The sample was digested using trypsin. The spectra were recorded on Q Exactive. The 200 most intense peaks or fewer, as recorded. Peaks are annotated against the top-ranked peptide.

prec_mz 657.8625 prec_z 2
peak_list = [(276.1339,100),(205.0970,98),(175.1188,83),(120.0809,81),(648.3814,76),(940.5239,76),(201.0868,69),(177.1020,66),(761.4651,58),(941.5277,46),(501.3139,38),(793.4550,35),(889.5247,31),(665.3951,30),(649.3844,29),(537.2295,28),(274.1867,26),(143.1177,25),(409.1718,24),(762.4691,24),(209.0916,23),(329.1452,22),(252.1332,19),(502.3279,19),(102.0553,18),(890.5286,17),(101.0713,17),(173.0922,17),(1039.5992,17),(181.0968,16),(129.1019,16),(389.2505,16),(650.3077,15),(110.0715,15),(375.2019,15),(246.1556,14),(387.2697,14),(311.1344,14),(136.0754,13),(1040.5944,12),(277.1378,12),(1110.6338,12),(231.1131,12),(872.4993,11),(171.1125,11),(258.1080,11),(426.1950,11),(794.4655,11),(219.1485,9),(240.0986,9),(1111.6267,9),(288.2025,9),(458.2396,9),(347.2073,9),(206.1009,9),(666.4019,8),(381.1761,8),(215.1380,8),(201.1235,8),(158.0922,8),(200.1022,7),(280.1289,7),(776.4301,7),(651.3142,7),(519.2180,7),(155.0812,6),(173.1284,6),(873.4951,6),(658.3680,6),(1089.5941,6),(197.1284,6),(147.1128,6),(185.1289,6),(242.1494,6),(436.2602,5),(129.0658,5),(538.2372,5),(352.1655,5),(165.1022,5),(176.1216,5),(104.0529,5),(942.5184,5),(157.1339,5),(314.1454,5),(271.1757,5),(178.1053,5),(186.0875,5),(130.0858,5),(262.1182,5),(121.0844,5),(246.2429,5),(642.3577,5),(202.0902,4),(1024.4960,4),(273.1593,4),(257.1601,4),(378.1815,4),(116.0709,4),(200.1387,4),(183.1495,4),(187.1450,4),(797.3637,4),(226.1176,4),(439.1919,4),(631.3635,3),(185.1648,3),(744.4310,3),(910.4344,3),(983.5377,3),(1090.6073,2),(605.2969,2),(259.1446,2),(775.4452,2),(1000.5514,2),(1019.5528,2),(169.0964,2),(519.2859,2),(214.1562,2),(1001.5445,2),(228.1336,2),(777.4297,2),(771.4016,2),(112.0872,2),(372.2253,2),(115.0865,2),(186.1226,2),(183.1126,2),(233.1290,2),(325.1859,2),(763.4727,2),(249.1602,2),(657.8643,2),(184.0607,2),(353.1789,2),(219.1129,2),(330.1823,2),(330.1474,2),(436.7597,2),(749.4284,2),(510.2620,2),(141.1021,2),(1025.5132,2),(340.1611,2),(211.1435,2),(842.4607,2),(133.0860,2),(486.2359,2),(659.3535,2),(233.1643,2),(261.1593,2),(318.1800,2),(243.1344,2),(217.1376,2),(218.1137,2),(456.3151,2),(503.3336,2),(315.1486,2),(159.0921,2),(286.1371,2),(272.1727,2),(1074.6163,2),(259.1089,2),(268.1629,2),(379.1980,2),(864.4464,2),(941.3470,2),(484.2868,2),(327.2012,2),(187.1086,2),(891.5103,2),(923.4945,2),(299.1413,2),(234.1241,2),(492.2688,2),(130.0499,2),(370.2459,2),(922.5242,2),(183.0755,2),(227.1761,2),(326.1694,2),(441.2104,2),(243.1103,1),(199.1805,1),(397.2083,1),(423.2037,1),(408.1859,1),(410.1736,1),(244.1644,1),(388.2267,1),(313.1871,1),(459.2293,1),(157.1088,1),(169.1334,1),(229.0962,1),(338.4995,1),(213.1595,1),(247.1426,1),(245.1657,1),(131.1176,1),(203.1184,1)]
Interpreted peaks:
175.12: y1 +R
288.20: y2 +L
389.25: y3 +T
665.40: y5 +YL
793.46: y6 +Q
940.52: y7 +F
1039.60: y8 +V
1110.63: y9 +A
205.10: b2 +GF
276.13: b3 +A
375.20: b4 +V
157.11: y1-H2O
158.09: y1-NH3
271.18: y2-NH3
372.23: y3-NH3
775.45: y6-H2O
776.43: y6-NH3
388.23: y6-H2O^2
923.49: y7-NH3
177.10: a2
347.21: a4
657.86: precursor^2
143.12: internal-AV-CO
171.11: internal-AV
187.15: internal-LT-CO
197.13: internal-LT-H2O
215.14: internal-LT
219.11: internal-FA
219.15: internal-VF-CO
247.14: internal-VF
318.18: internal-FAV
101.07: imm Q
112.09: imm R-NH3
120.08: imm F
136.08: imm Y
121.08: imm F M+1
176.12: y1 M+1
178.11: a2 M+1
206.10: b2 M+1
277.14: b3 M+1
666.40: y5 M+1
777.43: y6-NH3 M+1
794.47: y6 M+1
941.53: y7 M+1
1040.59: y8 M+1
Potential peptides:
#1 GFAVFQYLTLR (confidence 99%)
Elemental formula: C64H95N15O15 | Calculated monoisotopic mass: 1313.7132 Da | Matched intensity: 45% | Backbone bonds with an ion: 8 of 10